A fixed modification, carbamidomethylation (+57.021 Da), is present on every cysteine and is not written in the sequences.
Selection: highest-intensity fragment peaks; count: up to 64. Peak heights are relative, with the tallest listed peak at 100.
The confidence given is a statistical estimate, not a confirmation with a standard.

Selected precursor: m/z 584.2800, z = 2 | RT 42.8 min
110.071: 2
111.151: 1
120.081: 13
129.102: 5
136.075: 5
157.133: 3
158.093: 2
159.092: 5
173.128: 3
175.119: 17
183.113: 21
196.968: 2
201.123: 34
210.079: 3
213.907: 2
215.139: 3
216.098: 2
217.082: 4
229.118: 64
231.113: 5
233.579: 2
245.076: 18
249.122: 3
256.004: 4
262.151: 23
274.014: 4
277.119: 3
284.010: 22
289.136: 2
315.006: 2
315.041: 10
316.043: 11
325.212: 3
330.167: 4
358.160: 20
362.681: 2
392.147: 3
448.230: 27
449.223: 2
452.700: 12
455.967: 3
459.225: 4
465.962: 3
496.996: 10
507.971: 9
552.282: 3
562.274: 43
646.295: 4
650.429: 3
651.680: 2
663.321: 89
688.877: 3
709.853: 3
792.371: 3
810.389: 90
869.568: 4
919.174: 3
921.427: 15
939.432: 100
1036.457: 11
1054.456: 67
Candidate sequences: {"LDEFTNWSR": "90%"}
Modifications: none; Formula: C52H74N14O17; Theoretical neutral mass: 1166.5356 Da; Matched intensity: 79%; Measured neutral mass: 1166.545 Da
Annotated peaks: 120.081 is imm(F) | 158.093 is y1-NH3 | 159.092 is imm(W) | 175.119 is y1 | 201.123 is a2 | 216.098 is internal TN | 217.082 is internal DE-CO | 229.118 is b2 | 231.113 is internal FT-H2O | 245.076 is internal DE | 249.122 is internal FT | 262.151 is y2 | 277.119 is internal EF | 330.167 is a3 | 358.160 is b3 | 392.147 is internal DEF | 448.230 is y3 | 562.274 is y4 | 646.295 is y5-NH3 | 663.321 is y5 | 810.389 is y6 | 921.427 is y7-H2O | 939.432 is y7 | 1036.457 is y8-H2O | 1054.456 is y8

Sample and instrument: Species: Homo sapiens. The fragmentation method was HCD.